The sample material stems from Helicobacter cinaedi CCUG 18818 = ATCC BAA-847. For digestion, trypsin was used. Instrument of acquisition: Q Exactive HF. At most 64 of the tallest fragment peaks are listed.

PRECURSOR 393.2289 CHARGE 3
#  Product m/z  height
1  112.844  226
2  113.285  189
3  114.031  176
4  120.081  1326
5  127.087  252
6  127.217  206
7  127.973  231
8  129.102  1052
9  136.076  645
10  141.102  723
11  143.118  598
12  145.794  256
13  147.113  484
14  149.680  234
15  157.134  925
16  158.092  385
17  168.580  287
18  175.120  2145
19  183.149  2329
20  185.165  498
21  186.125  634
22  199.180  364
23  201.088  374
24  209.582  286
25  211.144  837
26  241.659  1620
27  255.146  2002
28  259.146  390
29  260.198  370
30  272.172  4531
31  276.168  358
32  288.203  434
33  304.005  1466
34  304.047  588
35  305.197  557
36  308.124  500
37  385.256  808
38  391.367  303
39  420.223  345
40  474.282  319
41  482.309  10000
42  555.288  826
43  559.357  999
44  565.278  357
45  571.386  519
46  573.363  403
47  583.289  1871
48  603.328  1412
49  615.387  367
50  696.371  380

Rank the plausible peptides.
KFSYGIPIPR 99%

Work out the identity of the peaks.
{"120.081": "immonium F", "136.076": "immonium Y", "158.092": "y1-NH3+", "175.120": "y1+", "183.149": "int(IP-CO)", "211.144": "int(IP)", "241.659": "y4++", "255.146": "y2-NH3+", "259.146": "b2-NH3+", "272.172": "y2+", "276.168": "b2+", "308.124": "int(SYG)", "385.256": "y3+", "482.309": "y4+", "565.278": "b5-H2O+", "583.289": "b5+", "696.371": "b6+"}